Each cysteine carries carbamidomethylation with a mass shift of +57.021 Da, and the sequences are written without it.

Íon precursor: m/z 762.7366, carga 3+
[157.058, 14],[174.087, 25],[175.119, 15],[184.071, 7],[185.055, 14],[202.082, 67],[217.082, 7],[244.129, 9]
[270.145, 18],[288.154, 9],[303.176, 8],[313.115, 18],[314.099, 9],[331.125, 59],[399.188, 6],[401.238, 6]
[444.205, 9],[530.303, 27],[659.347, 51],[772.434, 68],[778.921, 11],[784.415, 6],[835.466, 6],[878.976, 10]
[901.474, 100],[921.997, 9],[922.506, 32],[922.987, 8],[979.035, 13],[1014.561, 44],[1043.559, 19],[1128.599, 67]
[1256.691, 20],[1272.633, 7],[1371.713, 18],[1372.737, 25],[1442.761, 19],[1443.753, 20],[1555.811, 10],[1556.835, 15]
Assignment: NSELSSILADKNIEIENLQR, 99%
Modified residues: none | Elemental formula: C96H164N28O36 | Theoretical neutral mass: 2285.1863 Da | Mass error: +0.7 ppm | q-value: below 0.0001 | Source protein: WW domain-containing protein (SMACR_12886, A0A8S8ZYV8) | Species: Sordaria macrospora | Measured neutral mass: 2285.188 Da | Residues the ladder does not order: N1-S2, S5-L8, N17-L18
Labelled peaks:
ion	m/z
a2+	174.087
y1+	175.119
b2-H2O+	184.071
b2-NH3+	185.055
b2+	202.082
int(SE)	217.082
int(DK)	244.129
int(LSS-H2O)	270.145
int(LSS)	288.154
y2+	303.176
b3-H2O+	313.115
b3-NH3+	314.099
b3+	331.125
int(LSSI)	401.238
b4+	444.205
y4+	530.303
y5+	659.347
y6+	772.434
y7+	901.474
y16++	921.997
y8+	1014.561
y9+	1128.599
y10+	1256.691
b12+	1272.633
y11+	1371.713
y12+	1442.761
y12+ isotope	1443.753

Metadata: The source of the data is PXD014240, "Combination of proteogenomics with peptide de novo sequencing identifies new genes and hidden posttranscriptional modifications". The sample analysed here came from Sordaria macrospora. Mycelium ground in liquid nitrogen, buffer extraction, ethanol precipitation, trypsin or GluC digestion; fractionated peptides on Ultimate 3000 nanoLC with Q Exactive HF, or unfractionated on Orbitrap Fusion Lumos for label-free quantification and PRM; PEAKS searches. Sample details: strain: R19027 (wild type); genotype: wild type; genome: PRJNA391581; material: mycelium; time: 7 days; medium: BMM liquid medium; method: trypsin digestion, pH 8. Cleaved with trypsin.